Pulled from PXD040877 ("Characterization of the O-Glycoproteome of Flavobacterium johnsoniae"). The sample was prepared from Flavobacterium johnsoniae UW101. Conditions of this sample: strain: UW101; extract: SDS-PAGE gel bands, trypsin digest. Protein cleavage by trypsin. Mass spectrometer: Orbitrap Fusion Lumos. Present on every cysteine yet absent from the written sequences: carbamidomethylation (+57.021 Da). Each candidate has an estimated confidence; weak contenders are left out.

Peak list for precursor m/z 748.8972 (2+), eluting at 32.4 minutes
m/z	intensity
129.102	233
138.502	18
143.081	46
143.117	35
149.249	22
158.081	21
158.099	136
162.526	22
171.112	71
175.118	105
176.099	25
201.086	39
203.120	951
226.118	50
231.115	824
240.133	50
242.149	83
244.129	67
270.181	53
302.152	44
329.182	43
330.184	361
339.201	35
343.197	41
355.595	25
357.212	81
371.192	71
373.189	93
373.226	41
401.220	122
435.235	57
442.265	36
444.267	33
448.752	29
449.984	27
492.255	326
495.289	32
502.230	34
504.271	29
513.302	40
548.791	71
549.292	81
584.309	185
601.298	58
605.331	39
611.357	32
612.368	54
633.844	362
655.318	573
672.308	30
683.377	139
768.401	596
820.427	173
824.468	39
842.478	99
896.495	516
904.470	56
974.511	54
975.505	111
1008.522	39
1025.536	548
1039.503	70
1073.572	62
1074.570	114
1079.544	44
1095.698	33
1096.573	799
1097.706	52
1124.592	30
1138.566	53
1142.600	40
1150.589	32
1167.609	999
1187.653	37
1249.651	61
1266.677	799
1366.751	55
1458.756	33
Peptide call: MVVAAEKLYGPYR, 99%
Modified residues: none
Error: -3.9 ppm
Intensity explained: 80%
Protein: Aminopeptidase N (Fjoh_1551, A5FJN6)
Protein positions: 255-267
Taxon: Flavobacterium johnsoniae
Neutral mass: 1495.780 Da
Order taken from the database: P11-Y12
Labelled peaks: 143.081 int(AA), 143.117 int(VA-CO), 171.112 int(VA), 175.118 y1+, 201.086 int(AE), 203.120 a2+, 231.115 b2+, 242.149 int(VAA), 270.181 int(VVA), 329.182 int(AEK), 330.184 b3+, 371.192 int(VAAE), 373.226 a4+, 401.220 b4+, 435.235 y3+, 442.265 int(AEKL), 448.752 y7++, 492.255 y4+, 504.271 y8-H2O++, 548.791 y9++, 549.292 y9++ isotope, 584.309 y10++, 601.298 b6+, 633.844 y11++, 655.318 y5+, 683.377 y12++, 768.401 y6+, 824.468 b8-H2O+, 842.478 b8+, 896.495 y7+, 1025.536 y8+, 1079.544 y9-NH3+, 1096.573 y9+, 1150.589 y10-NH3+, 1167.609 y10+, 1249.651 y11-NH3+, 1266.677 y11+